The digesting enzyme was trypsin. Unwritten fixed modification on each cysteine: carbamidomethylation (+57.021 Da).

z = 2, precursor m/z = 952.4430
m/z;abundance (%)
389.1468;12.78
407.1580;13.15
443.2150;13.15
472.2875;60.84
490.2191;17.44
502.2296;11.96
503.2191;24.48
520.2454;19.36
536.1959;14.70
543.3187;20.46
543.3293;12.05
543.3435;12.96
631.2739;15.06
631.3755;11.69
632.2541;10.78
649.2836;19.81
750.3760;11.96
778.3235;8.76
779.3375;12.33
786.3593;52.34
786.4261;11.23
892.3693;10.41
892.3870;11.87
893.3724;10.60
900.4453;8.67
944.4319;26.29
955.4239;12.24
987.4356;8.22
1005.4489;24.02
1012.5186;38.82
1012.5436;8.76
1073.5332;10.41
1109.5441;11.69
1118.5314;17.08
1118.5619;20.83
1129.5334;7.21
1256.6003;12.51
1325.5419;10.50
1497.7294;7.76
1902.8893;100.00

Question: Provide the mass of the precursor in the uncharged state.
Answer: A neutral mass of 1902.871 Da follows from (m/z − 1.00728) × 2.

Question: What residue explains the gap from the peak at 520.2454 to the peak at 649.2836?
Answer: The match is glutamate (E): gap 129.0382, residue mass 129.0426.

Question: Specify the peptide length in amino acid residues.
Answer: The peptide has 15 residues.

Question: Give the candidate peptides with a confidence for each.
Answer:
1) ENYLEENLLY[Phospho]APSLR (almost certain)

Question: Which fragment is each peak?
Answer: 472.2875 -> y4, 543.3293 -> y5, 786.3593 -> y6, 1012.5186 -> y8, 1497.7294 -> y12, 407.1580 -> b3, 520.2454 -> b4, 649.2836 -> b5, 778.3235 -> b6, 892.3693 -> b7, 1005.4489 -> b8, 1118.5314 -> b9, 1109.5441 -> y9-17, 389.1468 -> b3-18, 502.2296 -> b4-18, 503.2191 -> b4-17, 631.2739 -> b5-18, 632.2541 -> b5-17, 987.4356 -> b8-18, 893.3724 -> b7 iso1

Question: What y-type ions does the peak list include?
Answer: y4, y5, y6, y8 and y12.